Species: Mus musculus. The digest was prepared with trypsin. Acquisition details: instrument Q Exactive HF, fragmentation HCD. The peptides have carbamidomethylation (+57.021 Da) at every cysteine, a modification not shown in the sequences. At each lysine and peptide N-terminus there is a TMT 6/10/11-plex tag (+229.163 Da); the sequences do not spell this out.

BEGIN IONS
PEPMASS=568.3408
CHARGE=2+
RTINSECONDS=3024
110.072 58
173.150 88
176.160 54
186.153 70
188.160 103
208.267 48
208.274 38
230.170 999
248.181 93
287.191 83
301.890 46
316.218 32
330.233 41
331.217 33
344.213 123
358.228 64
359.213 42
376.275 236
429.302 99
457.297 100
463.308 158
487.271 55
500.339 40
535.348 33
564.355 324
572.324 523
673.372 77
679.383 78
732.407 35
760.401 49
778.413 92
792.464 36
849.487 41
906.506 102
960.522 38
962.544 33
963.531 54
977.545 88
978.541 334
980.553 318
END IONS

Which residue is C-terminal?
Lysine [K].

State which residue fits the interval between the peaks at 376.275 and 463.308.
Gap 87.033: serine (S), residue mass 87.032.

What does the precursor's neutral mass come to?
It is 1134.667 Da, since (m/z − 1.00728) × 2 gives that value.

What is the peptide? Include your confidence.
1) GGLDTSK 99%

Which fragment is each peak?
230.17 [tag ion]; 287.19 [b1]; 316.22 [a2]; 344.21 [b2]; 376.28 [y1]; 429.30 [a3]; 457.30 [b3]; 463.31 [y2]; 564.36 [y3]; 572.32 [b4]; 673.37 [b5]; 679.38 [y4]; 732.41 [a6]; 760.40 [b6]; 792.46 [y5]; 849.49 [y6]

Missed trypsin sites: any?
Missed cleavages: none.